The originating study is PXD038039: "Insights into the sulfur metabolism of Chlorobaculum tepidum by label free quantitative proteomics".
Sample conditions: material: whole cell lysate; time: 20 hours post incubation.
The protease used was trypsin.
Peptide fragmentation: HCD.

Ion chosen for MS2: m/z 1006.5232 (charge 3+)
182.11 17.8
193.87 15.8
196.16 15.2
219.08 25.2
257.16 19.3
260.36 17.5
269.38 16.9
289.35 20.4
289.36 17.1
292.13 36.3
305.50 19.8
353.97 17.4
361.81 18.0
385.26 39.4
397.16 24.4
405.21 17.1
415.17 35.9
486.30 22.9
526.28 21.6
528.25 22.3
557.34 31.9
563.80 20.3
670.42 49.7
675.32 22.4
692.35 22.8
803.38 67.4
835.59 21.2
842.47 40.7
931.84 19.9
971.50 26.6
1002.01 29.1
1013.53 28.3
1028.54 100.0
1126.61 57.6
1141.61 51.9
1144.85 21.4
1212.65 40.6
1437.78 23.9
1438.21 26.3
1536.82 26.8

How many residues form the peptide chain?
The peptide is 27 residues long.

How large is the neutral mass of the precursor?
With 1.00728 as the proton mass, (m/z − 1.00728) × 3 = 3016.548 Da.

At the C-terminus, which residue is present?
Arginine (R)

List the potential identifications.
NYHLFQPLLYQVAM(+15.99)AALGEGDIATPLR (0.99)

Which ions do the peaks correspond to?
385.26 y3; 486.30 y4; 557.34 y5; 670.42 y6; 842.47 y8; 971.50 y9; 1028.54 y10; 1141.61 y11; 1212.65 y12; 415.17 b3; 528.25 b4; 675.32 b5; 803.38 b6; 1013.53 b8; 1126.61 b9; 563.80 b9++; 1536.82 y16-CH4SO; 397.16 b3-H2O; 219.08 int. AM(+15.99); 292.13 int. YQ; 405.21 int. LYQ; 526.28 int. HLFQ

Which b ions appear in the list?
b3, b4, b5, b6, b8 and b9.

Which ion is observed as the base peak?
The peak at m/z 1028.54 comes from y10, that is, the last 10 residues (GEGDIATPLR), charge 1+.

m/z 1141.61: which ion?
Peak m/z 1141.61 -> y11: the last 11 residues (LGEGDIATPLR), charge 1+.

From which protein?
NADH:ubiquinone reductase (non-electrogenic) (ndh, Q8KFF8), residues 36 to 62.